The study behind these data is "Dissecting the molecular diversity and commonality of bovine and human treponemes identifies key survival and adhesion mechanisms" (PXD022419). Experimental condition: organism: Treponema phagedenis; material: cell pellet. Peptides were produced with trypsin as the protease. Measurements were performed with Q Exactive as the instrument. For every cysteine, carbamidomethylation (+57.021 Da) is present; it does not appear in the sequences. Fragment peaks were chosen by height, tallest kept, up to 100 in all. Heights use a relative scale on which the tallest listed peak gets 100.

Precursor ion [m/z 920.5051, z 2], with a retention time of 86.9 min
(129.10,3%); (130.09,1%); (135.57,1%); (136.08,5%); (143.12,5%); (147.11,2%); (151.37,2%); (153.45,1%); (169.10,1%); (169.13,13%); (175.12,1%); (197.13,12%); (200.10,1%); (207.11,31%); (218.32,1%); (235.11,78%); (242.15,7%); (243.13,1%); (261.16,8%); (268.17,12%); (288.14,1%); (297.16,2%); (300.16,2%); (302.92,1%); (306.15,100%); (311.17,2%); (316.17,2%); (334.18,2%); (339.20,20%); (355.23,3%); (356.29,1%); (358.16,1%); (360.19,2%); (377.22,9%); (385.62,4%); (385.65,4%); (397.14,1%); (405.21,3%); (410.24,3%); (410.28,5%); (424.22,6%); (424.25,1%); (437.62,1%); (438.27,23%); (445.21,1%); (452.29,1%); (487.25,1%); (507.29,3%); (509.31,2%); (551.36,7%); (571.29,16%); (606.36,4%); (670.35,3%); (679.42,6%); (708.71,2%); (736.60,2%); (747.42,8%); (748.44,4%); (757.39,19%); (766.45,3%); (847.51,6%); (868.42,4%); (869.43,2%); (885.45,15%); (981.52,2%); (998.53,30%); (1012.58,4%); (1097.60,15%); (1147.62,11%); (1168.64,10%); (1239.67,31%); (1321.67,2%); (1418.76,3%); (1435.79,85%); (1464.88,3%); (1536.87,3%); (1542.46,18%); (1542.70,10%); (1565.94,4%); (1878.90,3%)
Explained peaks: 147.11 y1 | 261.16 y2 | 424.22 y3 | 571.29 y4 | 670.35 y5 | 757.39 y6 | 885.45 y7 | 998.53 y8 | 1097.60 y9 | 1168.64 y10 | 1239.67 y11 | 1435.79 y13 | 235.11 b2 | 306.15 b3 | 405.21 b4 | 129.10 y1-H2O | 130.09 y1-NH3 | 868.42 y7-NH3 | 1418.76 y13-NH3 | 288.14 b3-H2O | 207.11 a2 | 377.22 a4 | 169.13 int VP-CO | 197.13 int VP | 242.15 int IQ | 268.17 int AVP | 316.17 int SVF-H2O | 334.18 int SVF | 339.20 int PVAA | 355.23 int AAVI | 438.27 int PVAAV | 551.36 int PVAAVI | 136.08 imm Y
Peptide: SFAVPVAAVIQSVFYNK 99%
Modifications: none; Calculated mass: 1838.9931 Da; Precursor mass error: +1.4 ppm; Source protein: Probable sugar-binding periplasmic protein (FUT82_15225, A0A0B7GUY2); Residues the ladder does not order: S1-F2, P5-V6